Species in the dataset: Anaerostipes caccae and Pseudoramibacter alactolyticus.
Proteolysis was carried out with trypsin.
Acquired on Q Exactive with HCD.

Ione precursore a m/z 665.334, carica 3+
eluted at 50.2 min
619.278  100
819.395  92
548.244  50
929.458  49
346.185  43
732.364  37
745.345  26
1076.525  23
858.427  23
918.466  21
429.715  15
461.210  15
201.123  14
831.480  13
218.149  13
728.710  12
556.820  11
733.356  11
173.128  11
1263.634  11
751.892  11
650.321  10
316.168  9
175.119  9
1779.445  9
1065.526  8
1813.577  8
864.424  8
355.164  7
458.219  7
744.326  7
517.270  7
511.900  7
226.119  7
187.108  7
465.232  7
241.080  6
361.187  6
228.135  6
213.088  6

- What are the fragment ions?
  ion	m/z
internal SL-CO	173.13
y1	175.12
internal VS	187.11
internal SL	201.12
b2-H2O	226.12
y3	346.19
b3-H2O	355.16
b8++	429.72
y4	461.21
b9++	465.23
y5	548.24
y6	619.28
y7	732.36
b7	745.35
y8	819.40
b8	858.43
y9	918.47
b9	929.46
y10	1065.53
b10	1076.53

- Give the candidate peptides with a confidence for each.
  {"DKEAETALAFVSLASDGNR": "99%"}

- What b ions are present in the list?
  b7, b8, b9 and b10.

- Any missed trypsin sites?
  1: after K2.

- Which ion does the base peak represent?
  Peak at m/z 619.278, assigned y6: the last 6 residues (ASDGNR), charge 1+.